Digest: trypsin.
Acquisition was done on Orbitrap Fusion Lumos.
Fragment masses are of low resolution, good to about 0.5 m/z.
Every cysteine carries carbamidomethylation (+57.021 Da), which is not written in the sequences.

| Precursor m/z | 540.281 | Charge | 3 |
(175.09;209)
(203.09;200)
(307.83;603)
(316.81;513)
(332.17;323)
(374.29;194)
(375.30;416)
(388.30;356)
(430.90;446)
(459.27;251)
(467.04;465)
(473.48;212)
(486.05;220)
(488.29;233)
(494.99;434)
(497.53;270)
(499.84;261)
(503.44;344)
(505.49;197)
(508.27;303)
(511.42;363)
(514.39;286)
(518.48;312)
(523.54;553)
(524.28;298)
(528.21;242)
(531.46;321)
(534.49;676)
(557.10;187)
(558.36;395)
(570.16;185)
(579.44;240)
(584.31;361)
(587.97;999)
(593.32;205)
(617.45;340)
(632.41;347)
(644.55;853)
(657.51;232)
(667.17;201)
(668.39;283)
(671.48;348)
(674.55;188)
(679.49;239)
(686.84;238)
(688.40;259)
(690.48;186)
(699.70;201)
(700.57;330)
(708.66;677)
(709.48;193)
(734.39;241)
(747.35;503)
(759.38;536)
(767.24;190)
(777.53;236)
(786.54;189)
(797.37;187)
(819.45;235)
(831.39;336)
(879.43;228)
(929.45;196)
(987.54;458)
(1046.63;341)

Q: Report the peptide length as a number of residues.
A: 14 residues long.

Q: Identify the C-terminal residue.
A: It is arginine (R).

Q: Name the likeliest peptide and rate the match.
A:
1) SDEIKADIDEKISR (prob. 0.99)

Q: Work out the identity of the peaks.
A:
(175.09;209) [y1 or a2]
(203.09;200) [b2]
(307.83;603) [?]
(316.81;513) [y5²⁺]
(332.17;323) [b3]
(374.29;194) [y6²⁺]
(375.30;416) [y3]
(388.30;356) [?]
(430.90;446) [y7²⁺]
(459.27;251) [?]
(467.04;465) [?]
(473.48;212) [?]
(486.05;220) [?]
(488.29;233) [y8²⁺]
(494.99;434) [?]
(497.53;270) [?]
(499.84;261) [?]
(503.44;344) [y4]
(505.49;197) [?]
(508.27;303) [?]
(511.42;363) [y13³⁺]
(514.39;286) [?]
(518.48;312) [?]
(523.54;553) [?]
(524.28;298) [?]
(528.21;242) [?]
(531.46;321) [?]
(534.49;676) [precursor-H2O³⁺]
(557.10;187) [?]
(558.36;395) [?]
(570.16;185) [?]
(579.44;240) [?]
(584.31;361) [?]
(587.97;999) [y10²⁺]
(593.32;205) [?]
(617.45;340) [?]
(632.41;347) [y5]
(644.55;853) [y11²⁺]
(657.51;232) [?]
(667.17;201) [?]
(668.39;283) [?]
(671.48;348) [?]
(674.55;188) [?]
(679.49;239) [b12²⁺]
(686.84;238) [?]
(688.40;259) [?]
(690.48;186) [?]
(699.70;201) [?]
(700.57;330) [?]
(708.66;677) [?]
(709.48;193) [?]
(734.39;241) [?]
(747.35;503) [y6]
(759.38;536) [b7]
(767.24;190) [?]
(777.53;236) [?]
(786.54;189) [?]
(797.37;187) [?]
(819.45;235) [?]
(831.39;336) [?]
(879.43;228) [?]
(929.45;196) [?]
(987.54;458) [b9]
(1046.63;341) [y9]

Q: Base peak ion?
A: The signal at m/z 587.97 is annotated y10²⁺: the last 10 residues (KADIDEKISR), charge 2+.

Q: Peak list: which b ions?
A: b2, b3, b7, b9 and b12.

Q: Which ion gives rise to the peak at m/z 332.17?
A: m/z 332.17 is labelled b3, which refers to the first 3 residues (SDE), charge 1+.